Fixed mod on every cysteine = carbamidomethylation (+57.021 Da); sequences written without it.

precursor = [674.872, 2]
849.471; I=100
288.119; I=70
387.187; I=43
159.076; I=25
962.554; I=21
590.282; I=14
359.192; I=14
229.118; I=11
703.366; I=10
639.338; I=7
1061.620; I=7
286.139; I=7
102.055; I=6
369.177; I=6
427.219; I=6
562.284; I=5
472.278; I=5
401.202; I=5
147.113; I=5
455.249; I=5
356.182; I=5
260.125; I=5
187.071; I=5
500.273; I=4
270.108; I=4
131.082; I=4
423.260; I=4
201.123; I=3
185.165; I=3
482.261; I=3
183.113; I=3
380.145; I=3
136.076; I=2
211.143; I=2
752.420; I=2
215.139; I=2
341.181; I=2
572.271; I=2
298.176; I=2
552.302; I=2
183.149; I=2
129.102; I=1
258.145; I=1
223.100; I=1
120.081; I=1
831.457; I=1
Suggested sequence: TGEVIPLSEYIK
Estimated probability: 0.99
Other candidates: none
Chemical formula: C62H101N13O20; Share of listed intensity explained: 93%; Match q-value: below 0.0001; From protein: Putative UspA domain protein (NVIE_004120, A0A060HGX9); Taxon: Nitrososphaera viennensis; Residues the ladder does not order: T1-G2, Y10-I11
Fragment matches: 102.055 immonium E; 129.102 y1-H2O; 131.082 a2; 136.076 immonium Y; 147.113 y1; 159.076 b2; 183.113 LS-H2O internal; 183.149 IP-CO internal; 187.071 GE internal; 201.123 LS internal; 211.143 IP internal; 229.118 EV internal; 260.125 a3; 270.108 b3-H2O; 286.139 GEV internal; 288.119 b3; 298.176 PLS internal; 359.192 a4; 369.177 b4-H2O; 380.145 SEY internal; 387.187 b4; 423.260 y3; 427.219 PLSE internal; 472.278 a5; 482.261 b5-H2O; 500.273 b5; 552.302 y4; 590.282 PLSEY internal; 639.338 y5; 703.366 PLSEYI internal; 752.420 y6; 831.457 y7-H2O; 849.471 y7; 962.554 y8; 1061.620 y9

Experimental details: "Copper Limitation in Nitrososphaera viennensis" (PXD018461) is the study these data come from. Source organism: Nitrososphaera viennensis EN76. Sample conditions: strain: EN76; material: cells; treatment: copper limitation (TETA chelator); time: 13 days; extract: TRIzol protein extract. Digestion protease: trypsin. Instrument used: Q Exactive Plus. Fragment m/z values are singly charged equivalents where a charge could be assigned, and as recorded otherwise.